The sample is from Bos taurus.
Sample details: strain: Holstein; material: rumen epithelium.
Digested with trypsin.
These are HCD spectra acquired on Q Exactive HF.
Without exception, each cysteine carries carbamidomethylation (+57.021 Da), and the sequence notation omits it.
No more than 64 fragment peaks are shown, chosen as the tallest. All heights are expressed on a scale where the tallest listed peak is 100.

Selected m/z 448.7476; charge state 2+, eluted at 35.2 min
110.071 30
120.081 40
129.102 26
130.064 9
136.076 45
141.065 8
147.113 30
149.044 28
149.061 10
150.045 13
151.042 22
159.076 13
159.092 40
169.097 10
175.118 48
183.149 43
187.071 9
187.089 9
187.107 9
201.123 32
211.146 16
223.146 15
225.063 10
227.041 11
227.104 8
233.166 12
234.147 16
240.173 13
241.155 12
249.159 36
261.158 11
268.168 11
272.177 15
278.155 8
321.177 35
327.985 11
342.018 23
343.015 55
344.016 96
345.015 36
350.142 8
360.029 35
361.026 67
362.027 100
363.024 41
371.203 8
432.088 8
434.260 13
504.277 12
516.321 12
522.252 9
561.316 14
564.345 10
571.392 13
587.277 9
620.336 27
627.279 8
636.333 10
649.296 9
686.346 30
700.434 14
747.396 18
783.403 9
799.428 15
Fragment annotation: y1 +K 147.113, y2 +S 234.147, y3 +S 321.177, y4 +I 434.260, y5 +W 620.336, y6 +Y 783.403, y1-18 129.102, a2 249.159, immonium Y 136.076, immonium W 159.092
Proposed peptide: LYWISSK
Confidence: 0.99
Monoisotopic mass: 895.4804 Da
Precursor mass error: +0.3 ppm
Matched intensity: 19%
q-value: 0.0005
From protein: Prolow-density lipoprotein receptor-related protein 1 (LRP1, E1BGJ0)
Location: 1756-1762
Observed mass: 895.481 Da
Order taken from the database: none